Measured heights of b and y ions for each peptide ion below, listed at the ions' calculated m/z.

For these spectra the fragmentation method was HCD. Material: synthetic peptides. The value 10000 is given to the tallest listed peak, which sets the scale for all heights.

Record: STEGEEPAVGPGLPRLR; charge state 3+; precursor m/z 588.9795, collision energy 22
<peaks>
189.087=2200 (b2)
318.130=700 (b3)
375.151=300 (b4)
433.272=1801 (y8++)
482.806=300 (y9++)
504.194=700 (b5)
518.325=200 (y10++)
566.851=8901 (y11++)
631.372=4099 (y12++)
633.236=1000 (b6)
695.894=1600 (y13++)
724.404=9600 (y14++)
788.926=10000 (y15++)
900.395=300 (b9)
</peaks>

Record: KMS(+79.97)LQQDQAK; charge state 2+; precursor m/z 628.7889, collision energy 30
<peaks>
147.113=6669 (y1)
218.150=4762 (y2)
260.143=10000 (b2)
346.208=5000 (y3)
461.235=3573 (y4)
589.294=7145 (y5)
668.284=2144 (b5)
717.353=5000 (y6)
830.437=6669 (y7)
911.369=3811 (b7)
997.435=5477 (y8)
</peaks>

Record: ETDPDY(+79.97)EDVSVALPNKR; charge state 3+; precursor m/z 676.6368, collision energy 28
<peaks>
175.119=476 (y1)
231.098=238 (b2)
257.658=714 (y4++)
349.719=476 (y6++)
399.253=714 (y7++)
442.769=953 (y8++)
492.303=238 (y9++)
514.310=5238 (y4)
549.817=238 (y10++)
614.338=953 (y11++)
627.394=1906 (y5)
698.431=3096 (y6)
735.853=1190 (y12++)
793.367=1906 (y13++)
797.499=953 (y7)
841.893=10000 (y14++)
884.531=1429 (y8)
899.406=2858 (y15++)
983.600=238 (y9)
1098.627=238 (y10)
</peaks>

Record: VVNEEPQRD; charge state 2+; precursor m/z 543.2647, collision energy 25
<peaks>
199.144=3999 (b2)
290.146=900 (y2)
313.187=1100 (b3)
442.230=900 (b4)
444.196=2900 (y7++)
476.746=900 (b8++)
515.257=6401 (y4)
571.272=1300 (b5)
644.300=3000 (y5)
773.342=1600 (y6)
887.385=10000 (y7)
</peaks>

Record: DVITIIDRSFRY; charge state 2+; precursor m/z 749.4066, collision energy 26
<peaks>
215.103=1200 (b2)
328.187=700 (b3)
338.182=200 (y2)
429.234=1500 (b4)
478.751=200 (y7++)
485.251=300 (y3)
542.318=1300 (b5)
572.283=500 (y4)
585.817=500 (y9++)
642.359=700 (y10++)
655.403=600 (b6)
658.870=4199 (b11++)
691.893=10000 (y11++)
728.384=6602 (y5)
770.429=1300 (b7)
926.531=400 (b8)
</peaks>